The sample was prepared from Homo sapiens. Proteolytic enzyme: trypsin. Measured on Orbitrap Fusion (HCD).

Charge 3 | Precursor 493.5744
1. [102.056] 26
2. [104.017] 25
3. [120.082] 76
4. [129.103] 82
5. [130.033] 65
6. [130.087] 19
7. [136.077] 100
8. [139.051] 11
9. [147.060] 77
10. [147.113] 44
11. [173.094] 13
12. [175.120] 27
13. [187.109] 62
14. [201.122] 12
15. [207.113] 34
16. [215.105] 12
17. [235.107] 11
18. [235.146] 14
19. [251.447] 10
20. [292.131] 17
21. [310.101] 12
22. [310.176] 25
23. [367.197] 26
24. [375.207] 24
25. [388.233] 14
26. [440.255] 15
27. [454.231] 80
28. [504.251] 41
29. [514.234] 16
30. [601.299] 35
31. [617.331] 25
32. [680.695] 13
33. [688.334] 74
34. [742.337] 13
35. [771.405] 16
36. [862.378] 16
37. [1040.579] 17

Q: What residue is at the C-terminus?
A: Lysine, i.e. K.

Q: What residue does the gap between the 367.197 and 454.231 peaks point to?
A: They sit 87.034 apart, and that matches serine (S) (residue mass 87.032).

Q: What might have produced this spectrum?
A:
1) M(+15.99)KVELC(+71.04)SFSGYK [99%]

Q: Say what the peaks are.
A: 102.06 [imm. E] | 120.08 [imm. F] | 129.10 [y1-H2O] | 130.09 [y1-NH3] | 136.08 [imm. Y] | 147.11 [y1] | 207.11 [SF-CO internal] | 235.11 [SF internal] | 292.13 [FSG internal] | 310.18 [y2] | 367.20 [y3] | 375.21 [b3] | 440.26 [b4-CH4SO] | 454.23 [y4] | 504.25 [b4] | 601.30 [y5] | 617.33 [b5] | 688.33 [y6] | 862.38 [y7]

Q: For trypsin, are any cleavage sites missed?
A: The count is 1, after K2.